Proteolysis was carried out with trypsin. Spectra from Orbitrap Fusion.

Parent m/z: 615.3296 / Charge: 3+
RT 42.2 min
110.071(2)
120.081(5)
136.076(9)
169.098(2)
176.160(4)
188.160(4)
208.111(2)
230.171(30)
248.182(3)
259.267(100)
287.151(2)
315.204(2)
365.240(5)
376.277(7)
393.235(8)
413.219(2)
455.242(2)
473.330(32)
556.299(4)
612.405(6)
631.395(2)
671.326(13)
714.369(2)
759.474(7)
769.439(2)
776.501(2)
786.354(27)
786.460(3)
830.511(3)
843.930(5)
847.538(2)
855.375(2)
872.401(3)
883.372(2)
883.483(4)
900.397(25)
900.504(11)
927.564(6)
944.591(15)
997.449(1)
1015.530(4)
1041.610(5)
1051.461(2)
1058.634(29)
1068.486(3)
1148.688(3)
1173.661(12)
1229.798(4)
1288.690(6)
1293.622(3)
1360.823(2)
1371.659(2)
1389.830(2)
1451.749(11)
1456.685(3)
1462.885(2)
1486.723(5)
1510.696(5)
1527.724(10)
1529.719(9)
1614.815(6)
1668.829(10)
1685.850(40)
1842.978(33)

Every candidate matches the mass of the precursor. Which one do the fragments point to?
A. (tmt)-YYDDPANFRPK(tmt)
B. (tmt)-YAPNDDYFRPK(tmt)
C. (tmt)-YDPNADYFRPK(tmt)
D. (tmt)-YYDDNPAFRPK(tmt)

The answer is (tmt)-YYDDNPAFRPK(tmt), option D. Compare the matched b and y ions: 13 for A, 7 for B, 7 for C and 17 for D.

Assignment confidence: confident, 99%
Annotated peaks:
120.081,imm(F)
136.076,imm(Y)
169.098,internal-PA
230.171,cleaved tag
365.240,a_1
376.277,y_1
393.235,b_1
473.330,y_2
556.299,b_2
612.405,y_3-NH3
671.326,b_3
759.474,y_4-NH3
776.501,y_4
786.354,b_4
830.511,y_5-NH3
847.538,y_5
872.401,a_5
883.372,b_5-NH3
900.397,b_5
927.564,y_6-NH3
944.591,y_6
997.449,b_6
1041.610,y_7-NH3
1051.461,b_7-NH3
1058.634,y_7
1068.486,b_7
1173.661,y_8
1288.690,y_9
1371.659,b_9
1451.749,y_10